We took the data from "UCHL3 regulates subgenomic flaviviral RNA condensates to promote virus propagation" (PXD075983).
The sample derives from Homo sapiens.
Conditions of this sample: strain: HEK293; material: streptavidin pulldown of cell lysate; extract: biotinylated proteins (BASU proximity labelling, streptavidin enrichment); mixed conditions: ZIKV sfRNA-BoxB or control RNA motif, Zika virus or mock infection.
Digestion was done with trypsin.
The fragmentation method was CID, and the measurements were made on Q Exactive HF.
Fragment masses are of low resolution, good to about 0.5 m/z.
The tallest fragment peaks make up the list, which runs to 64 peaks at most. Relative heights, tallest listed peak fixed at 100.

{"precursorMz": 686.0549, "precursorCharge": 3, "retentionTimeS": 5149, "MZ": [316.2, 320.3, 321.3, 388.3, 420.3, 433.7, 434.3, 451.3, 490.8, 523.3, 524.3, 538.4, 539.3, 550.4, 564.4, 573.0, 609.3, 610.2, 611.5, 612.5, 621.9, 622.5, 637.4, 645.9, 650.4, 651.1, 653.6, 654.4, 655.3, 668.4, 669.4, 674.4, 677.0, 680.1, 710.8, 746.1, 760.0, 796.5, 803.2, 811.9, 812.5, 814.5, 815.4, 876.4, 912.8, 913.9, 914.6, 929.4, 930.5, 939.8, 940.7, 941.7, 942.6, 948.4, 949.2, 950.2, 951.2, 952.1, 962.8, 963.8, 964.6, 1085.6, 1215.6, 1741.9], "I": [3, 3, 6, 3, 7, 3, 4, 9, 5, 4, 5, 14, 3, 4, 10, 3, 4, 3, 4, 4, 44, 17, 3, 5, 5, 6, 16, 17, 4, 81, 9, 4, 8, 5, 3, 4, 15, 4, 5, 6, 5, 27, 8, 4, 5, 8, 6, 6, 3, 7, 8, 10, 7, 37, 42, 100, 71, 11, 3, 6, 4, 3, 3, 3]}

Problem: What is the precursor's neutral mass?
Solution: 2055.143 Da; that is (m/z − 1.00728) times 3.

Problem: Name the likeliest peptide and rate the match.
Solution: [+304.2071]-EK[+304.2071]NFDEFSK[+304.2071]
Probability: 99%

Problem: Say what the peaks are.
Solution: {"y1": 451.3, "b3^2+": 490.8, "y2": 538.4, "y2 isotope": 539.3, "b4^2+": 564.4, "b5^2+": 621.9, "y3-17": 668.4, "y3-17 isotope": 669.4, "b7^2+": 760.0, "y4-18": 796.5, "y8^2+": 811.9, "y4": 814.5, "y4 isotope": 815.4, "y5": 929.4, "y5 isotope": 930.5}